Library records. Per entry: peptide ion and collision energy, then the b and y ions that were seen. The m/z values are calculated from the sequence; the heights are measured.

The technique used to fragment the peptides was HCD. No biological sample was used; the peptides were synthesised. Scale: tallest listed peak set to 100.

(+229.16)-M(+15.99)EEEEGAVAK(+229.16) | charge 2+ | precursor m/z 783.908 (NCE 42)
376.276|97 "y1";
377.206|10 "b1";
447.313|100 "y2";
506.248|4 "b2";
546.381|44 "y3";
617.418|19 "y4";
635.291|4 "b3";
674.440|47 "y5";
803.482|28 "y6";
932.525|16 "y7";
1061.568|10 "y8";
1190.610|7 "y9"

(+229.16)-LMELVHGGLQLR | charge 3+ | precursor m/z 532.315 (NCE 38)
175.119|14 "y1";
288.203|2 "y2";
343.254|9 "b1";
390.727|84 "y7++";
416.262|3 "y3";
440.262|3 "y8++";
474.295|12 "b2";
476.778|7 "b6++";
505.289|5 "b7++";
529.346|3 "y4";
533.799|8 "b8++";
586.367|18 "y5";
590.341|4 "b9++";
603.337|70 "b3";
626.845|1 "y11++";
643.389|100 "y6";
654.371|4 "b10++";
716.421|68 "b4";
780.448|36 "y7";
815.490|34 "b5";
879.516|4 "y8"

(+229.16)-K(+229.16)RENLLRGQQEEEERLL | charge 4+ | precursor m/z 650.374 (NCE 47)
132.102|55 "y1";
245.186|22 "y2";
294.218|45 "b1++";
329.543|27 "b4+++";
372.268|14 "b2++";
401.287|74 "y3";
436.790|23 "b3++";
475.973|29 "b8+++";
493.811|42 "b4++";
518.660|18 "b9+++";
530.330|100 "y4";
550.353|26 "b5++";
561.346|16 "b10+++";
587.428|32 "b1";
604.360|22 "b11+++";
606.895|30 "b6++";
647.374|19 "b12+++";
659.372|44 "y5";
713.456|29 "b8++";
733.403|23 "b14+++";
788.415|45 "y6";
917.457|15 "y7";
1230.596|21 "y10"

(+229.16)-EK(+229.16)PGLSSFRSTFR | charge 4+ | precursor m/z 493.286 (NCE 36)
175.119|100 "y1";
322.187|4 "y2";
333.688|2 "y5++";
358.739|23 "b2++";
359.213|8 "b1";
407.222|3 "y6++";
423.235|8 "y3";
435.776|33 "b4++";
450.738|1 "y7++";
487.626|35 "b9+++";
492.318|20 "b5++";
510.267|32 "y4";
516.636|2 "b10+++";
535.834|20 "b6++";
537.977|8 "y12+++";
550.319|9 "b11+++";
579.350|19 "b7++";
627.833|20 "y11++";
652.884|30 "b8++";
806.462|5 "y12++"

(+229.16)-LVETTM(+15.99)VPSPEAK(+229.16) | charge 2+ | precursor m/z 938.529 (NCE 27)
343.254|20 "b1";
376.276|28 "y1";
442.323|16 "b2";
447.313|20 "y2";
571.365|20 "b3";
672.413|16 "b4";
673.408|24 "y4";
773.461|12 "b5";
857.493|100 "y6";
920.496|24 "b6";
956.561|20 "y7";
1019.564|44 "b7";
1203.649|8 "b9";
1204.645|8 "y9";
1305.692|8 "y10";
1429.745|8 "b11";
1434.735|8 "y11";
1500.782|4 "b12";
1533.803|8 "y12"

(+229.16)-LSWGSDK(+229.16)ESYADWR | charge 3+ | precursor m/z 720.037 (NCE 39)
175.119|15 "y1";
343.254|10 "b1";
361.198|100 "y2";
430.286|7 "b2";
616.366|2 "b3";
616.856|1 "b7++";
642.333|4 "y8++";
673.387|2 "b4";
681.377|3 "b8++";
724.893|3 "b9++";
797.358|2 "y6";
806.425|2 "b10++";
841.943|2 "b11++";
875.446|5 "b6";
899.457|13 "b12++";
908.429|2 "y13++";
992.496|1 "b13++"